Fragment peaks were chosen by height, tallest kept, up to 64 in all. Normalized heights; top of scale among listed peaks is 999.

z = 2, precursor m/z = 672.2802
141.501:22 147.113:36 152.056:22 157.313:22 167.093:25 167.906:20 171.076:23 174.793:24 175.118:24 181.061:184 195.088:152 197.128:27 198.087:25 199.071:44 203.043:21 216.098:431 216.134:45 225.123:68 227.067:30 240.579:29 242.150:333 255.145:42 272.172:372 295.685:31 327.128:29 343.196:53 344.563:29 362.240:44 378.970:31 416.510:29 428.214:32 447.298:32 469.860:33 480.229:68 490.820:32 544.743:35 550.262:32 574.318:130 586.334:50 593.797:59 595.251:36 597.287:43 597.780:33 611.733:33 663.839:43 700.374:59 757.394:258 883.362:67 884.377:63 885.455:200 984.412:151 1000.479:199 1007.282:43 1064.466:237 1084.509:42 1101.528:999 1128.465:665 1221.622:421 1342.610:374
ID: SQGSTSNSDWM(ox)K, confident
Modifications: oxidation on M11
Formula: C53H82N16O23S
Precursor mass error: -0.1 ppm
Intensity explained: 26%
Cleavages seen: 6 of 11
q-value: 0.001
Source protein: Microtubule-associated protein 1B (Map1b, P14873)
Position in protein: 336-347
Organism: Mus musculus
Observed mass: 1342.546 Da
Order not fixed by the main ion series: S1-Q2, G3-S4, S6-S8, W10-M11
Interpreted peaks: 1128.47 (y10) | 216.10 (b2) | 1064.47 (y10-CH4SO) | 984.41 (y8) | 480.23 (y3) | 883.36 (y7) | 199.07 (b2-NH3) | 595.25 (y4) | 147.11 (y1) | 198.09 (b2-H2O)

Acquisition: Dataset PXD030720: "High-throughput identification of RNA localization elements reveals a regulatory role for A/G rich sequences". Organism of origin: Mus musculus. The study identifies RNA sequence elements in mouse 3′ UTRs that direct transcripts to neurites, using a massively parallel reporter assay in neuronal cell lines. Proteins binding the identified localization elements were found by pull-down with desthiobiotinylated RNA probes from lysates of differentiated CAD or N2a cells, followed by LC-MS/MS. Sample details: material: RNA pull-down eluate from differentiated neuronal cell lysate; extract: desthiobiotinylated RNA affinity purification. Proteins were digested with trypsin. The spectra were recorded on Q Exactive HF. Fragments with a clear isotope pattern were recalculated as singly charged ions.